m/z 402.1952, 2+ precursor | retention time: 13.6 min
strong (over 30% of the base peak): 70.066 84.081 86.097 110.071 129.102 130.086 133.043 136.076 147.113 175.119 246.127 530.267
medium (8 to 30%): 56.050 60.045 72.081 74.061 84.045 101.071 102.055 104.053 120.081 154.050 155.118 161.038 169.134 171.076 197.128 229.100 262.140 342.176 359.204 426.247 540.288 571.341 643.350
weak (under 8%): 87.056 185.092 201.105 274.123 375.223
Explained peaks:
| m/z | ion |
|---|---|
| 175.119 | y1 +R |
| 359.204 | y3 +PS |
| 530.267 | y5 +GN |
| 643.350 | y6 +L |
| 274.123 | b2 +C[+57.0215]L |
| 342.176 | y3-17 |
| 133.043 | a1 |
| 246.127 | a2 |
| 185.092 | internal PS |
| 60.045 | S immonium |
| 70.066 | P immonium |
| 86.097 | L/I immonium |
| 87.056 | N immonium |
Hits:
1) C[+57.0215]LGNPSR - 0.98
Molecular formula: C31H54N12O11S; Theoretical neutral mass: 802.3756 Da; Matched intensity: 45%; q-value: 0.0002; Precursor neutral mass: 802.376 Da; Residues the ladder does not order: G3-N4, P5-S6

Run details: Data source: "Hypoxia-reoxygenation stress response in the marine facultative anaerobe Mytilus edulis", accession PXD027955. The sample was sourced from Mytilus edulis. Proteins were digested with trypsin. MS/MS acquired on Q Exactive.